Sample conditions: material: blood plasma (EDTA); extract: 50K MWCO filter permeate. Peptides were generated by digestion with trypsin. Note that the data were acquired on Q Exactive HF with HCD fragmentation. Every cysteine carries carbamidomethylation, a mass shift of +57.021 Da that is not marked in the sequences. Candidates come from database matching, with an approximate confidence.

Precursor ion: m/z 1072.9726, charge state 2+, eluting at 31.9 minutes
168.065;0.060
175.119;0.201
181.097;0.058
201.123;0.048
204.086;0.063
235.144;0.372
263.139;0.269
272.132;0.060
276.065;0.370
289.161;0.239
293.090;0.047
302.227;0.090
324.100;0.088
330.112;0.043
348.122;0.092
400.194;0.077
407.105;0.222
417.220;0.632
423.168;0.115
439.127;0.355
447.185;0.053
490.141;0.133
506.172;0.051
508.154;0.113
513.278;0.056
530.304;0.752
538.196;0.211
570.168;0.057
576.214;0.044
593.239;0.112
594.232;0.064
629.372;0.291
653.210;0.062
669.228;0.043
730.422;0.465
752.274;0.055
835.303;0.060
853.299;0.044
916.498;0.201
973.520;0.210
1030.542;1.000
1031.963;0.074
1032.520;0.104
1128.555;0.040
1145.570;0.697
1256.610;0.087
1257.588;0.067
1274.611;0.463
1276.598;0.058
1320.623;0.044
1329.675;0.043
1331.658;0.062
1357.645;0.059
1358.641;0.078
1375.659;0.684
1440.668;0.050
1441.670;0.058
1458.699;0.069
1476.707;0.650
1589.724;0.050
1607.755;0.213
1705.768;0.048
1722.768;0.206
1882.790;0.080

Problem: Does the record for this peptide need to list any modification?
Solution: Yes. Present: deamidation on N9.

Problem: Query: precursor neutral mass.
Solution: By the relation M = (m/z − 1.00728) × 2, M is 2143.931 Da.

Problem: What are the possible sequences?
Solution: VYCDMTTEN(+0.98)GGWTVIQNR [99%]

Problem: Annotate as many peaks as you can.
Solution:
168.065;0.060 ?
175.119;0.201 y1
181.097;0.058 ?
201.123;0.048 int TV
204.086;0.063 ?
235.144;0.372 a2
263.139;0.269 b2
272.132;0.060 y2-NH3
276.065;0.370 int CD
289.161;0.239 y2
293.090;0.047 ?
302.227;0.090 ?
324.100;0.088 int YC
330.112;0.043 int DMT-H2O
348.122;0.092 int DMT
400.194;0.077 y3-NH3
407.105;0.222 int CDM
417.220;0.632 y3
423.168;0.115 b3
439.127;0.355 int YCD
447.185;0.053 ?
490.141;0.133 ?
506.172;0.051 ?
508.154;0.113 int CDMT
513.278;0.056 y4-NH3
530.304;0.752 y4
538.196;0.211 b4
570.168;0.057 int YCDM
576.214;0.044 ?
593.239;0.112 ?
594.232;0.064 ?
629.372;0.291 y5
653.210;0.062 ?
669.228;0.043 ?
730.422;0.465 y6
752.274;0.055 b6-H2O
835.303;0.060 ?
853.299;0.044 ?
916.498;0.201 y7
973.520;0.210 y8
1030.542;1.000 y9
1031.963;0.074 ?
1032.520;0.104 ?
1128.555;0.040 ?
1145.570;0.697 y10
1256.610;0.087 y11-H2O
1257.588;0.067 y11-NH3
1274.611;0.463 y11
1276.598;0.058 ?
1320.623;0.044 ?
1329.675;0.043 ?
1331.658;0.062 ?
1357.645;0.059 y12-H2O
1358.641;0.078 y12-NH3
1375.659;0.684 y12
1440.668;0.050 ?
1441.670;0.058 ?
1458.699;0.069 y13-H2O
1476.707;0.650 y13
1589.724;0.050 y14-H2O
1607.755;0.213 y14
1705.768;0.048 ?
1722.768;0.206 y15
1882.790;0.080 y16